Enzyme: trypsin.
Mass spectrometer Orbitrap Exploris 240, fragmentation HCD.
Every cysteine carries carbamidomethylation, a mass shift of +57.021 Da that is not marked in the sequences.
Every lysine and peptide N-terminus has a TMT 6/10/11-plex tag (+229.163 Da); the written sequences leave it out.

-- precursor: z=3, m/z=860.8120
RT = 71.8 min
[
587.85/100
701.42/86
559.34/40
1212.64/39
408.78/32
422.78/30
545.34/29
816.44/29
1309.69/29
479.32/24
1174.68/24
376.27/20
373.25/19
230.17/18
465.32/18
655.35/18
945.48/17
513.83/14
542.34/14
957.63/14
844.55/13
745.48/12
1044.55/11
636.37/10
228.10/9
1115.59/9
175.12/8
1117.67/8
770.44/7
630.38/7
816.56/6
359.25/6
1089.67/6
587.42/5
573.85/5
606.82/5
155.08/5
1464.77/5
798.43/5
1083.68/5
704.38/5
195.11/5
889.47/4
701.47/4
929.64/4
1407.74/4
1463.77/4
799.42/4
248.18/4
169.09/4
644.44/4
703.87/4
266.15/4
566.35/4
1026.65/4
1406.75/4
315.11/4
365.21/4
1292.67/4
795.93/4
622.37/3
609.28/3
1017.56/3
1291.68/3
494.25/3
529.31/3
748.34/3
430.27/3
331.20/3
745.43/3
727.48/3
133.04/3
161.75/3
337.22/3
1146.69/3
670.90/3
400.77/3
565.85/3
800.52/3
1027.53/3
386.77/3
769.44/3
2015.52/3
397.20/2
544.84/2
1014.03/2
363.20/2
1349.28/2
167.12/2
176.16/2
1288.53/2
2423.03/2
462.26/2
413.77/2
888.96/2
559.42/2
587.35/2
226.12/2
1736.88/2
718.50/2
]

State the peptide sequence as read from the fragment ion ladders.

Precursor record: m/z 860.8120 | charge 3+ | neutral mass 2579.414 Da.

y ladder (C-terminus first), start = water + proton (19.018):
y1 175.12: +156.10 = R
y3 331.20: +156.08 = a gap that could be G + V
y4 430.27: +99.07 = V
y6 630.38: +200.11 = a gap that could be L/I + S, or T + V
y7 701.42: +71.04 = A
y8 816.44: +115.02 = possibly D
y9 945.48: +129.04 = E
y10 1044.55: +99.07 = V
y11 1115.59: +71.04 = A
y12 1212.64: +97.05 = P
y13 1309.69: +97.05 = P
y14 1406.75: +97.06 = P
y15 1463.77: +57.02 = G
y17 1736.88: +273.11 = a gap that could be C(+57.02) + L/I, or S + W
Whole peptide (MH+) minus the last y ion: 843.54 = a gap that this step does not resolve

b series (read from the N-terminus; start 1.007, a proton):
b1 587.42: +586.41 = K(+229.16) with the terminal +229.16
b2 644.44: +57.02 = G
b3 745.48: +101.04 = T
b4 844.55: +99.07 = V
b5 957.63: +113.08 = L/I
b6 1117.67: +160.04 = C(+57.02)
b7 1174.68: +57.01 = G

Reading, N- to C-terminus: KGTVLCGPPPAVE[gap 115.02]A[gap 200.11]V[gap 156.08]R (unresolved stretches are given as masses). I and L are not distinguished.

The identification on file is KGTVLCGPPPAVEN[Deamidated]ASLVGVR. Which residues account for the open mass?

- N[Deamidated]: calculated 115.027, observed 115.02
- SL: calculated 200.116, observed 200.11
- GV: calculated 156.090, observed 156.08
The whole peptide comes to 2579.451 Da, against 2579.414 measured.

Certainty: confident, 99%
Fragment assignments: 133.04: imm C(cam) | 155.08: internal-GP | 167.12: internal-PP-CO | 169.09: internal-PA | 175.12: y1 | 195.11: internal-PP | 230.17: whole tag | 266.15: internal-PPA | 315.11: internal-CGP | 331.20: y3 | 363.20: internal-PPPA | 365.21: internal-PPAV | 373.25: b3++ | 397.20: internal-PAVE | 413.77: b4-H2O++ | 422.78: b4++ | 430.27: y4 | 462.26: internal-PPPAV | 479.32: b5++ | 494.25: internal-PPAVE | 559.34: b6++ | 559.42: a1 | 587.42: b1 | 587.85: b7++ | 606.82: y12++ | 609.28: internal-PPAVEN[Deamidated] | 630.38: y6 | 636.37: b8++ | 644.44: b2 | 655.35: y13++ | 701.42: y7 | 703.87: y14++ | 704.38: y14++ M+1 | 727.48: b3-H2O | 745.48: b3 | 798.43: y8-H2O | 799.42: y8-NH3 | 816.44: y8 | 816.56: a4 | 844.55: b4 | 929.64: a5 | 945.48: y9 | 957.63: b5 | 1027.53: y10-NH3 | 1044.55: y10 | 1089.67: a6 | 1115.59: y11 | 1117.67: b6 | 1146.69: a7 | 1174.68: b7 | 1212.64: y12 | 1291.68: y13-H2O | 1292.67: y13-NH3 | 1309.69: y13 | 1406.75: y14 | 1407.74: y14 M+1 | 1463.77: y15 | 1464.77: y15 M+1 | 1736.88: y17